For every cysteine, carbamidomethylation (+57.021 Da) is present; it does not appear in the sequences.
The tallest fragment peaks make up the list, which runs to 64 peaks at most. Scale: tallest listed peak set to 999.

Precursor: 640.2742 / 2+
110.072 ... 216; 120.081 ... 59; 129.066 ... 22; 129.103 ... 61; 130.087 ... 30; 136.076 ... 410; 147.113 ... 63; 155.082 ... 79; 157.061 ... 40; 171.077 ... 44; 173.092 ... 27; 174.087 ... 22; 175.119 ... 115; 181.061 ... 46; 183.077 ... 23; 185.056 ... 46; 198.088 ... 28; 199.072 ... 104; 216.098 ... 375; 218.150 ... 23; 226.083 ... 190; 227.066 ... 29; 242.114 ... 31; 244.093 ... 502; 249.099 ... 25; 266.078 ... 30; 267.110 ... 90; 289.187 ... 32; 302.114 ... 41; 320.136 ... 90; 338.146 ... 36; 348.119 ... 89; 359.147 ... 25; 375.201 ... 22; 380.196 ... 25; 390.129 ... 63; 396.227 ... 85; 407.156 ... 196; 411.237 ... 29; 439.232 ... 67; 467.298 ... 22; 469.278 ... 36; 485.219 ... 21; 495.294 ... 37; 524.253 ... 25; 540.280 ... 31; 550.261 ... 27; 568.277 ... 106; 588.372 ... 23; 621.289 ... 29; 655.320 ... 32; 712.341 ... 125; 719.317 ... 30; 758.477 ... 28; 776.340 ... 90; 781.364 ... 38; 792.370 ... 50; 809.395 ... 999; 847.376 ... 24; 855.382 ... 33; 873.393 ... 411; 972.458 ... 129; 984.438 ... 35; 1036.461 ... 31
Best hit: NEYPGSFYM[+15.9949]R (confidence 99%)
Monoisotopic mass: 1278.5339 Da
Bond coverage: 6 of 9
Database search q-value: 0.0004
Observed mass: 1278.534 Da
Residues the ladder does not order: N1-E2, S6-F7, Y8-M9
Assigned peaks:
immonium F	120.081
immonium Y	136.076
PG internal	155.082
y1	175.119
a2	216.098
b2-H2O	226.083
b2-NH3	227.066
PGS internal	242.114
b2	244.093
b3-NH3	390.129
b3	407.156
y3	485.219
y5-CH4SO	655.320
y6-CH4SO	712.341
y5	719.317
y6	776.340
y7-CH4SO	809.395
y7-H2O	855.382
y7	873.393
y8-CH4SO	972.458
y8	1036.461

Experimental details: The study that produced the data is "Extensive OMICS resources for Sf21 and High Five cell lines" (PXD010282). The study's record names Spodoptera frugiperda and Trichoplusia ni. Sample conditions: strain: Sf21; material: cells; extract: tryptic peptides, high pH reversed-phase prefractionated; method: MaxQuant Andromeda peak list, HCD FTMS. Digestion enzyme: trypsin. Peaks come from MaxQuant's processed lists, in which most multiply charged fragments are given as 1+.